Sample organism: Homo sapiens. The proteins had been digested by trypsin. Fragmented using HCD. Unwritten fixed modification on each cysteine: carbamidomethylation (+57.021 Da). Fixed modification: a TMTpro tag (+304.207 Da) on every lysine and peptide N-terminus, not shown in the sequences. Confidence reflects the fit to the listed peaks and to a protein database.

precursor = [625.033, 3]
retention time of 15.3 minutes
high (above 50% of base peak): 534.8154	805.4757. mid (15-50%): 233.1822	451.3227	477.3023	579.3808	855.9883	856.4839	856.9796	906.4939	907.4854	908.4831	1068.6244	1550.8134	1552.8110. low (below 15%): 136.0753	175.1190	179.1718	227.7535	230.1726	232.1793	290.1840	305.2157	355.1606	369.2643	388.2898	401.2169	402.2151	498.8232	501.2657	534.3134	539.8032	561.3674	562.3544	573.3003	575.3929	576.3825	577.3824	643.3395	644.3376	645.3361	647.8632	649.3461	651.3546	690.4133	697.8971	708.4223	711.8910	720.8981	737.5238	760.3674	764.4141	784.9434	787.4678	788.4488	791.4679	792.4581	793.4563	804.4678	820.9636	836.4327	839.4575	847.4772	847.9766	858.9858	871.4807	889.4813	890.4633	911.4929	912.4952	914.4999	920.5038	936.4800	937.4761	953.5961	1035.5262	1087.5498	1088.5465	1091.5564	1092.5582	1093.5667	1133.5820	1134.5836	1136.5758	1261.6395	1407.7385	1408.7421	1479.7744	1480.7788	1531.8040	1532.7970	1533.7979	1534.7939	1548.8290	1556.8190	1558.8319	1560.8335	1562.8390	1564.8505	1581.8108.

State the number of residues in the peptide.
8 amino acid residues.

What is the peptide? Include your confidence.
KTDDPEQK
Probability: 99%

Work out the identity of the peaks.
[(805.48, "y4"), (534.82, "b4++"), (1068.62, "b4"), (451.32, "y1"), (477.30, "b3++"), (579.38, "y2"), (305.22, "tag ion"), (920.50, "y5"), (1136.58, "y7"), (708.42, "y3"), (953.60, "b3"), (647.86, "b6++"), (562.35, "y2-NH3"), (369.26, "b1++"), (737.52, "b1"), (711.89, "b7++"), (1035.53, "y6"), (788.45, "y4-NH3"), (355.16, "int(PEQ)"), (690.41, "y3-H2O"), (787.47, "y4-H2O"), (561.37, "y2-H2O")]

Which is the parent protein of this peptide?
Aspartyl/asparaginyl beta-hydroxylase (ASPH, Q12797), residues 316 to 323.

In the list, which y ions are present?
y1, y2, y3, y4, y5, y6 and y7.

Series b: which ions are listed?
b1, b3, b4, b6 and b7.

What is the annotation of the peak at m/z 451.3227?
You are looking at y1 at m/z 451.3227, which corresponds to the last residue (K), charge 1+.